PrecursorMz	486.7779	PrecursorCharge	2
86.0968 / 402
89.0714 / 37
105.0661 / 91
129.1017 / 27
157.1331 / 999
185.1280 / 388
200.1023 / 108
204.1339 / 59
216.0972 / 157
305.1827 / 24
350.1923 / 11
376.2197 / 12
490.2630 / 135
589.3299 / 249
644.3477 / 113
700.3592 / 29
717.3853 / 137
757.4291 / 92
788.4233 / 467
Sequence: AIAQVNATGK, 0.99
Modified residues: none | Chemical formula: C41H73N13O14 | Share of listed intensity explained: 86% | Backbone bonds with an ion: 7 of 9 | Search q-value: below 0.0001 | Species: Pseudomonas putida | Precursor neutral mass: 971.541 Da | Order not fixed by the main ion series: A1-I2, G9-K10
Annotated peaks:
y2: 204.13
y3: 305.18
y4: 376.22
y5: 490.26
y6: 589.33
y7: 717.39
y8: 788.42
b2: 185.13
y1-H2O: 129.10
y7-NH3: 700.36
y7-H2O²⁺: 350.19
a2: 157.13
internal AQ: 200.10
imm(L/I): 86.10

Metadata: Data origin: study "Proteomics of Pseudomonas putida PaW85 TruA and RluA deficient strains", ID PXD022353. The analysed material came from Pseudomonas putida KT2440. Sample conditions: strain: PaW85 (KT2440 isogenic); material: whole cells; genotype: truA deletion; medium: M9 glucose + casamino acids; time: mid-log phase. The peptides come from proteins digested with trypsin. These spectra were measured on LTQ Orbitrap XL.